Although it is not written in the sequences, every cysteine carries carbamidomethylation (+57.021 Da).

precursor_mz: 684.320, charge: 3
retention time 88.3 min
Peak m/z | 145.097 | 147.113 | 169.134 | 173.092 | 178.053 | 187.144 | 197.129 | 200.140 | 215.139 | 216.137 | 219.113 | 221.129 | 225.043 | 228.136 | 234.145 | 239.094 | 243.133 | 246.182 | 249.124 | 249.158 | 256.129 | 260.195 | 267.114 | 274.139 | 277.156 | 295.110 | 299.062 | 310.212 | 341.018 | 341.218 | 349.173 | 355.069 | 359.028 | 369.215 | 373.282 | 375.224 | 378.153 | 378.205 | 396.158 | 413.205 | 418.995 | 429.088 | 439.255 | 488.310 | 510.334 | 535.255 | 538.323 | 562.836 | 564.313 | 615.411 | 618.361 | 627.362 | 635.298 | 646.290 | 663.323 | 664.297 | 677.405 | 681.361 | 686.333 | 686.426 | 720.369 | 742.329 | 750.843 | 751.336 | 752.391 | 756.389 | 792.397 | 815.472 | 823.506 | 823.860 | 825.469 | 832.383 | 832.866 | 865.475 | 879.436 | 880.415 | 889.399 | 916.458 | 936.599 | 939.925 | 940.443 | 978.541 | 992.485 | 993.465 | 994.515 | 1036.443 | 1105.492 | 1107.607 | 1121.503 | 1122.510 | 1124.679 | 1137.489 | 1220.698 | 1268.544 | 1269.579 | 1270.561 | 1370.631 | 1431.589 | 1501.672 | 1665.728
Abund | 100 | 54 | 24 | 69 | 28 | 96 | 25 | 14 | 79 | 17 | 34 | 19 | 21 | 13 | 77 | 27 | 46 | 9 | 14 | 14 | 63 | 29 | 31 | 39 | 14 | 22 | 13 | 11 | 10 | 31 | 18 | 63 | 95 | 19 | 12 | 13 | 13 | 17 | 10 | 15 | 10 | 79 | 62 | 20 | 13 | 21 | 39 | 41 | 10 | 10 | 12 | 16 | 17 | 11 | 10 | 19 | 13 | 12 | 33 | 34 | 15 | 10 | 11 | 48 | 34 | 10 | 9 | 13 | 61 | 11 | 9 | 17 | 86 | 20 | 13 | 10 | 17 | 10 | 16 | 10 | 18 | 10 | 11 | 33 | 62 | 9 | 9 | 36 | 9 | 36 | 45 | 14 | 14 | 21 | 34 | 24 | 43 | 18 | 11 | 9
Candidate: TATIYMTFENSKEWN(+0.98)SK
Confidence: firm, 99%
Runners-up: n/a
Modifications: deamidation on N15
Monoisotopic mass: 2049.9354 Da
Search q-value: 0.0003
Protein: Spore coat protein GerQ (BATR1942_16855, A0ABM5M289)
Location: 112-128
Protein's organism: Bacillus atrophaeus
Residues whose order the peaks leave open: T1-A2
Ions assigned: 145.097 a2; 147.113 y1; 173.092 b2; 216.137 y2-18; 234.145 y2; 256.129 b3-18; 274.139 b3; 349.173 y3; 369.215 b4-18; 378.205 internal TIY; 396.158 internal YMT; 535.255 y4; 635.298 y10(2+); 646.290 y5-18; 663.323 b6-18; 664.297 y5; 742.329 y12-18(2+); 751.336 y12(2+); 792.397 y6; 823.860 y13-18(2+); 832.866 y13(2+); 879.436 y7; 880.415 y14-18(2+); 889.399 y14(2+); 939.925 y15(2+); 993.465 y8; 1105.492 y9-17; 1122.510 y9; 1269.579 y10; 1370.631 y11; 1501.672 y12

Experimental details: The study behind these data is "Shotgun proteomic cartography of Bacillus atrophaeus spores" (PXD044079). The biological source of the sample is Bacillus atrophaeus ATCC 9372. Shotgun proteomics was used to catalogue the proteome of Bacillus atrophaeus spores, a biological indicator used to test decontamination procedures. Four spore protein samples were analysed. Recorded for this sample: strain: ATCC 9372; material: spores; extract: SDS-PAGE single band, trypsin digest. The protease here was trypsin. The mass spectrometer used for acquisition was Q Exactive HF.